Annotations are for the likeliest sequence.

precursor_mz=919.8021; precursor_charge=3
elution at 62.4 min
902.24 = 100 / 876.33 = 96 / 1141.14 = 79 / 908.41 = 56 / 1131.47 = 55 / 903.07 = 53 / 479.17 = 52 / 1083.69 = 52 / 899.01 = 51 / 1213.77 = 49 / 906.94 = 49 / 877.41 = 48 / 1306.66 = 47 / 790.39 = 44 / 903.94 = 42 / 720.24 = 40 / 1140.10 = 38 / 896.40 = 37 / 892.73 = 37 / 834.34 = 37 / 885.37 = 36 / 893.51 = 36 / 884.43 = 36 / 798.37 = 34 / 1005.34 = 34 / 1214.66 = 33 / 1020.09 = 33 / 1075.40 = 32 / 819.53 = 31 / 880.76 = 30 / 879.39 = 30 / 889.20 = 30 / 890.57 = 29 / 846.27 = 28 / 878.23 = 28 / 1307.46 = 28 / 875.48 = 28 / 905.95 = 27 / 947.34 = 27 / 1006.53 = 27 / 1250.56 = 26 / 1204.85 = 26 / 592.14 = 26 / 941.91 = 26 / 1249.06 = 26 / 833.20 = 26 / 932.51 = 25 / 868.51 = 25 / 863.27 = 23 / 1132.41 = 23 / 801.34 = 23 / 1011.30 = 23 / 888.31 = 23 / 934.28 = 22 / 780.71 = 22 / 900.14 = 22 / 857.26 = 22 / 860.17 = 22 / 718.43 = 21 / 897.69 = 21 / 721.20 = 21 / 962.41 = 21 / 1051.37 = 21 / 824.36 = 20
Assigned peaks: 479.17 = y4 | 592.14 = y5 | 718.43 = b15++ | 720.24 = y6 | 721.20 = y6 13C | 798.37 = b16++ | 801.34 = y7-H2O | 819.53 = y7 | 868.51 = b18-H2O++ | 876.33 = y8 | 905.95 = b19++ | 932.51 = b10 or b20-H2O++ | 941.91 = b20++ | 947.34 = y9 | 1083.69 = b23++ | 1140.10 = b24++ | 1213.77 = b25++ | 1249.06 = b26++
Proposed sequence: KVAASGTDTTFGLVSC[Carbamidomethyl]GTGAGVQIFANK
Estimated probability: 90%
Competing matches: none found
Formula: C119H193N33O40S | Precursor error: +1.5 ppm | Matched intensity: 29% | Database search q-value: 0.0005 | Precursor neutral mass: 2756.384 Da

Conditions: Cleavage enzyme: trypsin. Fragmentation mode: CID. Fragment tolerance: 0.5 m/z.